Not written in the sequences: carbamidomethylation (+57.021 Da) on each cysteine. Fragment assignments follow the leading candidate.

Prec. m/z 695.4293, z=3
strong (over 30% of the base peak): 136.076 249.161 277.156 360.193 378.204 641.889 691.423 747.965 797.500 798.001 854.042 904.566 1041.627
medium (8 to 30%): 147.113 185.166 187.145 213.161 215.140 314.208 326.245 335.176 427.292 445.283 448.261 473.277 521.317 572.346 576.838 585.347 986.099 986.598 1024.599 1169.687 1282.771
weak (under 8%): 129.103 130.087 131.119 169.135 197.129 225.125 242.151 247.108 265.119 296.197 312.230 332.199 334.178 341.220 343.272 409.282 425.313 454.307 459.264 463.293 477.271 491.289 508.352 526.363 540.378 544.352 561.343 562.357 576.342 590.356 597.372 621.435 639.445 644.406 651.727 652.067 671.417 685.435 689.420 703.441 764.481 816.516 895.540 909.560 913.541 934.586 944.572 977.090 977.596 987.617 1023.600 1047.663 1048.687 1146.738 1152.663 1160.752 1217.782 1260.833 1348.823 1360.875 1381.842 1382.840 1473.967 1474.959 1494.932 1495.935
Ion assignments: 249.161 (a2), 747.965 (y13^2), 798.001 (y14^2 iso1), 904.566 (y16^2), 797.500 (y14^2), 136.076 (Imm-Y), 1041.627 (y9), 277.156 (b2), 691.423 (y12^2), 360.193 (b3-H2O), 378.204 (b3), 641.889 (y11^2), 854.042 (y15^2), 213.161 (LV internal), 335.176 (y3), 314.208 (TLV internal), 1282.771 (y11), 215.140 (TL internal), 521.317 (y9^2), 187.145 (TL-CO internal), 473.277 (b4-H2O), 185.166 (LV-CO internal), 448.261 (y4), 986.598 (y17^2 iso1), 1169.687 (y10), 427.292 (TLVL internal), 147.113 (y1), 576.838 (y10-NH3^2), 585.347 (y10^2), 986.099 (y17^2), 572.346 (b5-H2O), 326.245 (LVL internal), 1024.599 (y9-NH3), 265.119 (YT internal), 129.103 (y1-H2O), 312.230 (VLV internal), 242.151 (LQ internal), 130.087 (y1-NH3), 1382.840 (y12 iso1), 425.313 (LVLV internal), 1381.842 (y12), 491.289 (b4), 296.197 (TLV-H2O internal), 977.596 (y17-H2O^2 iso1), 477.271 (YTLV internal), 590.356 (b5), 1152.663 (y10-NH3), 247.108 (YT-H2O internal), 561.343 (y5), 197.129 (TL-H2O internal), 689.420 (p-H2O^3), 977.090 (y17-H2O^2), 1495.935 (y13 iso1), 454.307 (LVLQ internal), 816.516 (y7), 685.435 (b6-H2O), 341.220 (VLQ internal), 1494.932 (y13), 463.293 (a4), 944.572 (y8), 703.441 (b6)
Candidate: LYTLVLVLQPQRVLLGMK, probability 99%
Modified residues: none
Protein: Oxidized purine nucleoside triphosphate hydrolase (NUDT1, P36639)
Position in protein: 6-23
Species: Homo sapiens
Residues the ladder does not order: R12-V13, G16-M17

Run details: The biological source of the sample is Homo sapiens. Digestion: trypsin. Fragmentation technique: HCD.